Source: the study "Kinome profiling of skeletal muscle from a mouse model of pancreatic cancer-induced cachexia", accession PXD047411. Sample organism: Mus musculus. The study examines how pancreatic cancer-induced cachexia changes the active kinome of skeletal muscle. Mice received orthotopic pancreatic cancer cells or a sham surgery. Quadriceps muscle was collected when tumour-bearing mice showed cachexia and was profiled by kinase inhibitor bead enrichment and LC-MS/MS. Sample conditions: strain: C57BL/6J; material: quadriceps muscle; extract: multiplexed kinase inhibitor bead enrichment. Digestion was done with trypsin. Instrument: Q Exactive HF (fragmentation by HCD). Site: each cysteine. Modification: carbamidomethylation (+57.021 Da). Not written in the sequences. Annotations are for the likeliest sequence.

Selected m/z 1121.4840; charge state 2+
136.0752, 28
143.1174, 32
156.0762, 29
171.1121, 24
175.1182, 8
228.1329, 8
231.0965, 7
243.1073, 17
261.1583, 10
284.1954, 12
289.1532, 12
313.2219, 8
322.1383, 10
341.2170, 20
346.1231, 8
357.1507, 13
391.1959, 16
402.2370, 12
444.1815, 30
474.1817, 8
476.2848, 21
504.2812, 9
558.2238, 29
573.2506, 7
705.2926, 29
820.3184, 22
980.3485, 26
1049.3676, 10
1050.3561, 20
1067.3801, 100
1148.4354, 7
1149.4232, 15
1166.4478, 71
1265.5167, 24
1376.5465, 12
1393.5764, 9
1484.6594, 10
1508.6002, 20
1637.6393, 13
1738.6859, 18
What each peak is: 156.0762 [y1 +H], 243.1073 [y2 +S], 357.1507 [y3 +N], 444.1815 [y4 +S], 558.2238 [y5 +N], 705.2926 [y6 +F], 820.3184 [y7 +D], 980.3485 [y8 +C], 1067.3801 [y9 +S], 1166.4478 [y10 +V], 1265.5167 [y11 +V], 1393.5764 [y12 +Q], 1508.6002 [y13 +D], 1637.6393 [y14 +E], 1738.6859 [y15 +T], 171.1121 [b2 +GI], 284.1954 [b3 +L], 341.2170 [b4 +G], 504.2812 [b5 +Y], 1049.3676 [y9-H2O], 1050.3561 [y9-NH3], 1148.4354 [y10-H2O], 1149.4232 [y10-NH3], 1376.5465 [y12-NH3], 143.1174 [a2], 313.2219 [a4], 476.2848 [a5], 228.1329 [QV internal], 231.0965 [TE internal], 322.1383 [GYT internal], 346.1231 [TED internal], 474.1817 [TEDQ internal], 136.0752 [immonium Y]
Possible sequences:
* GILGYTEDQVVSCDFNSNSH (confidence 99%)
Mods: only the fixed ones | Calculated mass: 2240.9644 Da | Precursor error: -4.9 ppm | Bonds covered: 18 of 19 | Observed mass: 2240.953 Da | Termini: one end was not made by the enzyme